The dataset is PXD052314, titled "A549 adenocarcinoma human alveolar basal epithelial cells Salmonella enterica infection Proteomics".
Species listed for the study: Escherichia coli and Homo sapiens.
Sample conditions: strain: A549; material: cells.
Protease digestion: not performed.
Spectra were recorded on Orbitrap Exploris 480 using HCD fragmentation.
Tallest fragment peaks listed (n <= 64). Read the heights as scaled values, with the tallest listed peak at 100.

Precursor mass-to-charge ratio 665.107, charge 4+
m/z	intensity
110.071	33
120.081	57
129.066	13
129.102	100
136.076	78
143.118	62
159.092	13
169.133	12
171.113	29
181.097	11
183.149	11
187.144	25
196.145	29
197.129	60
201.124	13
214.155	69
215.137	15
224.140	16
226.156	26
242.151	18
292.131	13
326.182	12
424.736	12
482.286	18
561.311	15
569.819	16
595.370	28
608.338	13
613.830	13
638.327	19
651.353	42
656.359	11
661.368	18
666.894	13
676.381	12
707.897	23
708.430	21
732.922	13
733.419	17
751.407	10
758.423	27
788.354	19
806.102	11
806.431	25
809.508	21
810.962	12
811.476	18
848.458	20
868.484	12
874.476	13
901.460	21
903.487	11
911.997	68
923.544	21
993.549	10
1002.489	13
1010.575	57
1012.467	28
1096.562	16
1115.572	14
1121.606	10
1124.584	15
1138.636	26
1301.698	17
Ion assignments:
- y3, 326.182
- y4, 482.286
- y5, 595.370
- y7, 809.508
- y8, 923.544
- y9, 1010.575
- y10, 1138.636
- y10^2, 569.819
- y11, 1301.698
- y11^2, 651.353
- y12^2, 707.897
- y13^2, 758.423
- y21^3, 806.102
- b2, 242.151
- y2-18, 171.113
- y9-17, 993.549
- y10-17, 1121.606
- y10-17^2, 561.311
- b2-18, 224.140
- b9-17, 1012.467
- b10-18, 1124.584
- a2, 214.155
- internal PK, 226.156
- internal YQ, 292.131
- immonium H, 110.071
- immonium F, 120.081
- immonium Y, 136.076
- y21^3+i, 806.431
Matches:
- QLPKFQDGDLTLYQSNTILRHLG, probability 0.99
Elemental formula: C119H189N33O36 | Intensity explained: 50% | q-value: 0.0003 | From protein: Glutathione S-transferase P (GSTP1, P09211) | Position in protein: 52-74 | Taxon: Homo sapiens | Observed mass: 2656.399 Da | Residues whose order the peaks leave open: Q1-L2, P3-L10, T17-I18, H21-G23